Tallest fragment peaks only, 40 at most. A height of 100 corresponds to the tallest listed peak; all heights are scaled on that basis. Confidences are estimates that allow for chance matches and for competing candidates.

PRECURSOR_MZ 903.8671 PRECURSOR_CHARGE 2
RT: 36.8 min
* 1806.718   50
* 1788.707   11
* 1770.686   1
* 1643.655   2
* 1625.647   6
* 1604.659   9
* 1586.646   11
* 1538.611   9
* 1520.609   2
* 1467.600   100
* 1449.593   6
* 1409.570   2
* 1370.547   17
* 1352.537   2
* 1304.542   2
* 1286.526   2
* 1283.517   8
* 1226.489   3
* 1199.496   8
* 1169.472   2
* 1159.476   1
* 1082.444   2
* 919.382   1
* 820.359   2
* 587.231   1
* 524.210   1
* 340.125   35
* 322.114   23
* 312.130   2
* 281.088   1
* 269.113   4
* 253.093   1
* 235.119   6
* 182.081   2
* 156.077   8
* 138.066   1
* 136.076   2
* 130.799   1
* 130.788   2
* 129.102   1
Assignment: SDHPSGGSYRDSYESY
Reliability: 0.99
Not ruled out: none in contention
PTMs: none
Chemical formula: C76H103N21O31
Monoisotopic mass: 1805.7129 Da
Mass error: +3.7 ppm
Intensity explained: 88%
Backbone bonds with an ion: 12 of 15
Observed mass: 1805.720 Da
Stretches of unproven order: S1-D2, R10-D11, S12-Y13
Assignments:
ion	m/z
immonium Y	136.076
y1	182.081
int. HP	235.119
int. DH	253.093
y2	269.113
a3	312.130
b3-H2O	322.114
b3	340.125
b5	524.210
y7	919.382
y8	1082.444
b11	1159.476
y9	1169.472
y10	1226.489
y11	1283.517
y12-H2O	1352.537
y12	1370.547
b13	1409.570
y13-H2O	1449.593
y13	1467.600
b14-H2O	1520.609
b14	1538.611
y14-H2O	1586.646
y14	1604.659
b15	1625.647
p	1806.718

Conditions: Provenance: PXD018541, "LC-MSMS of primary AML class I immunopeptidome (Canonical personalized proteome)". Sample: Homo sapiens. No protease digestion was performed before the peptides were measured. Tandem mass spectra were obtained on Q Exactive HF.